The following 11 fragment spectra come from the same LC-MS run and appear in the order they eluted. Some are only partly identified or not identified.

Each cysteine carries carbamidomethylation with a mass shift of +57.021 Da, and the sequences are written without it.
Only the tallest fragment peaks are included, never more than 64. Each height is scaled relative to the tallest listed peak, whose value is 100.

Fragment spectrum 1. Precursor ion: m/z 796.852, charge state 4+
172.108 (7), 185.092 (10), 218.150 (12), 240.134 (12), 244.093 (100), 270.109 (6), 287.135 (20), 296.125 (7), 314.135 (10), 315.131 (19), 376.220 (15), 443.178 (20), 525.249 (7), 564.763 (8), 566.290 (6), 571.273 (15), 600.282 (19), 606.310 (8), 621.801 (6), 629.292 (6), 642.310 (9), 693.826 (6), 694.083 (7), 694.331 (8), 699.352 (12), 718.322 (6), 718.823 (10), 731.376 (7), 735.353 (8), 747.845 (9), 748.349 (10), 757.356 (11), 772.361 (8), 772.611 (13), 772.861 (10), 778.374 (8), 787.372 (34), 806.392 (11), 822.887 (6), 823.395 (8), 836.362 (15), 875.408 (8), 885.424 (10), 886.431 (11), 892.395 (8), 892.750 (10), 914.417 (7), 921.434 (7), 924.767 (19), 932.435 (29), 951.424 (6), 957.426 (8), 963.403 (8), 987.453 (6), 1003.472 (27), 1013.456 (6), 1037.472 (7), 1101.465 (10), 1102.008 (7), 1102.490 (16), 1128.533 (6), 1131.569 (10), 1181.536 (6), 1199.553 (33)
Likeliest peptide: unknown

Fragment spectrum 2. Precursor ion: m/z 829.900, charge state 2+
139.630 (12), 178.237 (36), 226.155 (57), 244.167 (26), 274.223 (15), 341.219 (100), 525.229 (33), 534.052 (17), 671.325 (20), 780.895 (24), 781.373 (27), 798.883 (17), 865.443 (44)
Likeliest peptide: TTPS(ph)PKTPPGSGEPPK selected as M+1 (confidence 0.30); TTPSPKT(ph)PPGSGEPPK selected as M+1 (confidence 0.30); TT(ph)PSPKTPPGSGEPPK selected as M+1 (confidence 0.25); T(ph)TPSPKTPPGSGEPPK selected as M+1 (confidence 0.10)
Taxon: Mus musculus
Assigned peaks, assuming the first:
y2-H2O: 226.16
y2: 244.17
y3: 341.22
int(PPGSGE): 525.23
y7: 671.33
y9: 865.44

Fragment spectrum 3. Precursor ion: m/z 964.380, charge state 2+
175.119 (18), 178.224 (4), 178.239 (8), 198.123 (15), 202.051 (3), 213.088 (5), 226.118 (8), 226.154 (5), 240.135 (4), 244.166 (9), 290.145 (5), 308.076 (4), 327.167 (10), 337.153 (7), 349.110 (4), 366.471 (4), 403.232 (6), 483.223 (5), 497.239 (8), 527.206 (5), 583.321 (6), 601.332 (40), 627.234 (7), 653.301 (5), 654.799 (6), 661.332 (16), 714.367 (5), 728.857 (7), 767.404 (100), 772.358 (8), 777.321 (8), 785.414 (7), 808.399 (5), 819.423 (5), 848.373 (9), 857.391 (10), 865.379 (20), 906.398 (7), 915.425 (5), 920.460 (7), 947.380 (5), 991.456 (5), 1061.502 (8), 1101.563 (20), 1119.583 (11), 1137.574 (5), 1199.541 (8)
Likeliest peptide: TS(ph)S(ph)KESSPVPS(ph)PTLDR (confidence 0.15); T(ph)SS(ph)KESSPVPS(ph)PTLDR (confidence 0.15); T(ph)S(ph)SKESSPVPS(ph)PTLDR (confidence 0.15); TSSKES(ph)S(ph)PVPS(ph)PTLDR (confidence 0.10)
Assigned peaks, assuming the first:
y1: 175.12
y2: 290.15
y3: 403.23
y5-H2O: 583.32
y5: 601.33
y7-H3PO4: 767.40
y7: 865.38
y9: 1061.50
y11-H3PO4: 1137.57

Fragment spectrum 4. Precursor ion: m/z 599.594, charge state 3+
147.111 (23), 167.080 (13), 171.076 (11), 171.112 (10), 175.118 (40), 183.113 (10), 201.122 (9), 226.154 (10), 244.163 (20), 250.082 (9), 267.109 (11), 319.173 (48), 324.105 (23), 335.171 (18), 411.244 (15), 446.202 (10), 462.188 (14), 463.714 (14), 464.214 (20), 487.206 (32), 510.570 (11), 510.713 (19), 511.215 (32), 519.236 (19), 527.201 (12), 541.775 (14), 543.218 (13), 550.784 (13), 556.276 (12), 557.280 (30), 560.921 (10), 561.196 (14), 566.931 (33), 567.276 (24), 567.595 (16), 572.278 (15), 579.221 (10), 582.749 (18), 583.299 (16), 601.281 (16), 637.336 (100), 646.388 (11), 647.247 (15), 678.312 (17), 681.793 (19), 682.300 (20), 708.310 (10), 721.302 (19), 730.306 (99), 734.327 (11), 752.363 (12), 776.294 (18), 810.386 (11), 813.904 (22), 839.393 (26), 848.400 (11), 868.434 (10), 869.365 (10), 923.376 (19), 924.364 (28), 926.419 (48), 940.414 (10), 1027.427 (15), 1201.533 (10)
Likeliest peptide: GLPS(ph)PTHSAHCSFYR (confidence 0.98)
Elemental formula: C75H110N23O25PS
Backbone bonds with an ion: 9 of 14
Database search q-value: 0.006
Termini: one end was not made by the enzyme
Assigned peaks:
b2: 171.11
y1: 175.12
y7-NH3^2+: 462.19
p-H3PO4^3+: 566.93
y4: 572.28
y9^2+: 582.75
y11^2+: 681.79
y11^2+ iso1: 682.30
b13-H2O^2+: 721.30
b13^2+: 730.31
y6: 869.37
y7-NH3: 923.38
y7: 940.41
y8: 1027.43

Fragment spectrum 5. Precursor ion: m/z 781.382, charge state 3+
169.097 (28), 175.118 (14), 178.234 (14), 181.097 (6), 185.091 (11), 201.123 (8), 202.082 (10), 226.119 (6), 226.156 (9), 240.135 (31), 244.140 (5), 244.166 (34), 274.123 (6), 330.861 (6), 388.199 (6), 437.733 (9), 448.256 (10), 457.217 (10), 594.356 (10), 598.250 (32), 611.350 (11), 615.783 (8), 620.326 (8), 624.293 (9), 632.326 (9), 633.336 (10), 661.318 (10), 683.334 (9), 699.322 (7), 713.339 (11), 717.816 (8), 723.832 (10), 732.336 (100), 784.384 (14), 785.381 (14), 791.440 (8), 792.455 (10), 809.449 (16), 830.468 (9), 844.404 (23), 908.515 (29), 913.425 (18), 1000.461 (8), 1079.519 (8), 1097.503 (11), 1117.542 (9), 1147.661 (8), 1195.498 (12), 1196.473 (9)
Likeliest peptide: SNLKPAPTVPAAPSS(ph)PDATSEPK (confidence 0.90)
Elemental formula: C98H161N26O38P
Backbone bonds with an ion: 8 of 22
Taxon: Mus musculus
Termini: one end was not made by the enzyme
Assigned peaks:
b2: 202.08
y2-H2O: 226.16
int(PAA): 240.14
y2: 244.17
y9-H3PO4^2+: 457.22
y11^2+: 598.25
b6: 611.35
y6: 632.33
y14^2+: 717.82
b8-H2O: 791.44
b8: 809.45
y8: 844.40
b9: 908.52
y9-H3PO4: 913.43
y10-H3PO4: 1000.46
y11-H3PO4: 1097.50
b12: 1147.66
y11: 1195.50

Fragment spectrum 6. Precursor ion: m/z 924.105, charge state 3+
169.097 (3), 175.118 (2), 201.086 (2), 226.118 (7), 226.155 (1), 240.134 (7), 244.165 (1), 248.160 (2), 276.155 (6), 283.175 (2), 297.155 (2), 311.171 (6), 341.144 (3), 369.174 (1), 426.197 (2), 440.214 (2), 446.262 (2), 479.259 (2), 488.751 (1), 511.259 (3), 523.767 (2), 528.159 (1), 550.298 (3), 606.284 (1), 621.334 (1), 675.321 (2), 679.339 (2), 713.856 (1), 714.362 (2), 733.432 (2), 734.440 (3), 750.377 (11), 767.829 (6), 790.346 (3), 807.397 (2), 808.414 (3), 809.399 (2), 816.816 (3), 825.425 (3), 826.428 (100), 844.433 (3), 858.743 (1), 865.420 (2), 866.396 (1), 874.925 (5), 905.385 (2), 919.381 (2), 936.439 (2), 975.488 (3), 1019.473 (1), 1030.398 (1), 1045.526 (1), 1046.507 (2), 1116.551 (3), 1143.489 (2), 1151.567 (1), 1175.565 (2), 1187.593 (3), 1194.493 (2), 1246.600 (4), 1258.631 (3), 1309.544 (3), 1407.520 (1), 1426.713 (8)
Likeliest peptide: APAAPAAAEPQAEAPAAAASSEQS(ph)VAVKE (confidence 0.45); APAAPAAAEPQAEAPAAAAS(ph)SEQSVAVKE (confidence 0.30); APAAPAAAEPQAEAPAAAASS(ph)EQSVAVKE (confidence 0.20)
Taxon: Mus musculus
Assigned peaks, assuming the first:
b2: 169.10
b3: 240.13
y2: 276.16
a4: 283.18
int(PQA): 297.16
b4: 311.17
int(AAEP): 369.17
int(AEPQ): 426.20
int(PAAAE): 440.21
y4: 446.26
b6: 479.26
b7: 550.30
b8: 621.33
y15-H3PO4^2+: 713.86
y15-H3PO4^2+ iso1: 714.36
b9: 750.38
b11: 975.49
y11-H3PO4: 1116.55
y10: 1143.49
b13: 1175.57
y12-H3PO4: 1187.59
b14: 1246.60
y13-H3PO4: 1258.63
y15-H3PO4: 1426.71

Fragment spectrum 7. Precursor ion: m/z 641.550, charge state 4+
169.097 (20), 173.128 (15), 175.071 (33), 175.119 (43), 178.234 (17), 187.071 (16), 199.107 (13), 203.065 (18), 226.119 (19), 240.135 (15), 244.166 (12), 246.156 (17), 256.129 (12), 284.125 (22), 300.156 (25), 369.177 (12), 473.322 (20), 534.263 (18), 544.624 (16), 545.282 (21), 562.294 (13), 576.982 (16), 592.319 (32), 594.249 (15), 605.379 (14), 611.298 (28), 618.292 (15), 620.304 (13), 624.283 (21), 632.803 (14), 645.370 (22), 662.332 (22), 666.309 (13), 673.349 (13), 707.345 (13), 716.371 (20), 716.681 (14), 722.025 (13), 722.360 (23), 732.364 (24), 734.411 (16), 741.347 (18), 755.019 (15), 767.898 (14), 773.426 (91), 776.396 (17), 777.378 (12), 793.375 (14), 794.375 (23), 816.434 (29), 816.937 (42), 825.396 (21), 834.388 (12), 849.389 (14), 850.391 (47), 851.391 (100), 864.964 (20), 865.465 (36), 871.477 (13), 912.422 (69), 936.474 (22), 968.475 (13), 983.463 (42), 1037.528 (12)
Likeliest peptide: DSVN(deam)GT(ph)LARSSLEDTYGAGDGLKR (confidence 0.55); DSVNGTLARSS(ph)LEDTYGAGDGLKR selected as M+1 (confidence 0.10); DSVNGT(ph)LARSSLEDTYGAGDGLKR selected as M+1 (confidence 0.10); DSVNGTLARS(ph)SLEDTYGAGDGLKR selected as M+1 (confidence 0.05)
Taxon: Mus musculus
Assigned peaks, assuming the first:
a2: 175.07
y1: 175.12
b2: 203.07
b3-H2O: 284.13
y4: 473.32
y12-NH3^2+: 632.80
y6: 645.37
y14-H2O^2+: 732.36
b8-H3PO4: 741.35
y8: 773.43
y9: 936.47
y10: 1037.53

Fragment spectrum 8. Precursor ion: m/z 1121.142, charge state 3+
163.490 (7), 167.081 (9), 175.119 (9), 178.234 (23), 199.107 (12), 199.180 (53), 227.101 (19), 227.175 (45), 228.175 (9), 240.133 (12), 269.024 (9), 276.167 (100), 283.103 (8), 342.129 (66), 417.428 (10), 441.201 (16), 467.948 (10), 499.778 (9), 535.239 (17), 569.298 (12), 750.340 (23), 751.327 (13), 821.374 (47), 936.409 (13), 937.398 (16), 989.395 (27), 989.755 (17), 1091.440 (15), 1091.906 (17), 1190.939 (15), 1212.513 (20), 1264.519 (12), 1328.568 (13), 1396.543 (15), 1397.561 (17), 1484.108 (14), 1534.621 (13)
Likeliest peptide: LLAPEDVKQSPDEFCHS(ph)DFEDASQGSDTR selected as M+1 (confidence 0.75); LLAPEDVKQS(ph)PDEFCHSDFEDASQGSDTR selected as M+1 (confidence 0.15)
Taxon: Mus musculus
Assigned peaks, assuming the first:
y1: 175.12
int(PE-CO): 199.11
a2: 199.18
int(PE): 227.10
b2: 227.18
y2: 276.17
int(PED): 342.13
int(PEDV): 441.20
y5: 535.24
y7: 750.34
y8: 821.37
y9: 936.41
y11: 1212.51
b27-NH3^2+: 1534.62

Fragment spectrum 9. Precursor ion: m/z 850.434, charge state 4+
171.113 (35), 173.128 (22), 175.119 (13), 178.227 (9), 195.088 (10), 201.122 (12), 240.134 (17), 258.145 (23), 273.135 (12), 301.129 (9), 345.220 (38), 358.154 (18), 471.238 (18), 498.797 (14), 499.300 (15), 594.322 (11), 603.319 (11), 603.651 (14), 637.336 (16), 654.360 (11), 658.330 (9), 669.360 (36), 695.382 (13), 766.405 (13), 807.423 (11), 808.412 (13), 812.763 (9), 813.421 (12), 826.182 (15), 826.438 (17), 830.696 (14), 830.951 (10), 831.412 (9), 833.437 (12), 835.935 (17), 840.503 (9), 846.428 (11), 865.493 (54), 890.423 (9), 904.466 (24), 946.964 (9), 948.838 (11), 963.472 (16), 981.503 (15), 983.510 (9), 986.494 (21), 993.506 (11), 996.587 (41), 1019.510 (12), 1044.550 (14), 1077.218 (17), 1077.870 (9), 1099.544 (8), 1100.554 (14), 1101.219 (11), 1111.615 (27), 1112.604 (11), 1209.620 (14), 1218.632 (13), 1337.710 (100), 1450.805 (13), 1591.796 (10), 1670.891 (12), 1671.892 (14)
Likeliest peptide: VASLSPART(ph)PPASLYHGYLPEN(deam)GVLRPEPTK (confidence 0.85)
Elemental formula: C150H237N40O48P
Backbone bonds with an ion: 14 of 30
Taxon: Mus musculus
Assigned peaks:
b2: 171.11
int(SL-CO): 173.13
int(HG): 195.09
int(SL): 201.12
b3-H2O: 240.13
b3: 258.15
int(YH-CO): 273.14
int(YH): 301.13
y3: 345.22
int(YHG): 358.15
int(LYHG): 471.24
y9^2+: 498.80
y9^2+ iso1: 499.30
y16^3+: 603.32
y16^3+ iso1: 603.65
b13^2+: 658.33
y12^2+: 669.36
y14^2+: 807.42
y22^3+: 812.76
y15^2+: 835.94
y7: 840.50
b9-H3PO4: 865.49
y16^2+: 904.47
b9: 963.47
y9: 996.59
y30^3+: 1100.55
y10: 1111.62
y22-H2O^2+: 1209.62
y22^2+: 1218.63
y12: 1337.71
y13: 1450.81
b15: 1591.80
y15: 1670.89
y15 iso1: 1671.89

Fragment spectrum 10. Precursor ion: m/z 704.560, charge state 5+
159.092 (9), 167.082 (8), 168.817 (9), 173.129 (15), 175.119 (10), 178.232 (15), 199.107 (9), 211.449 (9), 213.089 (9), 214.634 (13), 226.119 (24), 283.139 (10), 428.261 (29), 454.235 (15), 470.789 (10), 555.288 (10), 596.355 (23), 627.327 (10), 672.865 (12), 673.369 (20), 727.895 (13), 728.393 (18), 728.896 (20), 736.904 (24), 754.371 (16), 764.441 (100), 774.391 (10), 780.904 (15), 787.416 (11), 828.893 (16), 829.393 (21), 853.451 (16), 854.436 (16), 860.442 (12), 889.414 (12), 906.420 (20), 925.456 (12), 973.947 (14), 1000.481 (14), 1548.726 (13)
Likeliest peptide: SSPQLDPLRKS(ph)PTMEQAVQTASAHLPAPAPVGR selected as M+1 (confidence 0.25); SS(ph)PQLDPLRKSPTMEQAVQTASAHLPAPAPVGR selected as M+1 (confidence 0.25); S(ph)SPQLDPLRKSPTMEQAVQTASAHLPAPAPVGR selected as M+1 (confidence 0.05)
Assigned peaks, assuming the first:
y1: 175.12
y4^2+: 214.63
y4: 428.26
y6: 596.36
y14^2+: 672.87
y14^2+ iso1: 673.37
y15-H2O^2+: 727.90
y15-NH3^2+: 728.39
y15-NH3^2+ iso1: 728.90
y15^2+: 736.90
y8: 764.44
b17^2+: 973.95

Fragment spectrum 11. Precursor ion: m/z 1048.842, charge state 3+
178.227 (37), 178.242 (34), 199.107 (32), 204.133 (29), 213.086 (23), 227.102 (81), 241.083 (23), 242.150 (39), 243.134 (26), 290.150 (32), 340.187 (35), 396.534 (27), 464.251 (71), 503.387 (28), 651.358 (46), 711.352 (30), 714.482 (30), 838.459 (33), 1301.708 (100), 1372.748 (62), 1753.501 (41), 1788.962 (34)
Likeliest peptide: IQAGNMLGTACGT(ph)PGYVAPELLEQKPYGK selected as M+1 (confidence 0.50); IQAGNMLGT(ph)ACGTPGYVAPELLEQKPYGK selected as M+1 (confidence 0.10)
Assigned peaks, assuming the first:
int(PE-CO): 199.11
y2: 204.13
int(PE): 227.10
b2: 242.15
int(EL): 243.13
int(PEL): 340.19
y4: 464.25
y11^2+: 651.36
b7-NH3: 711.35
y11: 1301.71
y12: 1372.75
y16: 1788.96

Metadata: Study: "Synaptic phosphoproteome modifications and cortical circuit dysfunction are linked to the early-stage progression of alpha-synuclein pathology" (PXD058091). Sample organism: Mus musculus. Recorded for this sample: strain: C57; material: sensorimotor cortex homogenate; treatment: alpha-synuclein preformed fibrils; time: 3 months post-injection; extract: phosphopeptide enrichment (PolyMAC). Proteolysis was carried out with trypsin. Note that the data were acquired on Orbitrap Fusion Lumos with HCD fragmentation.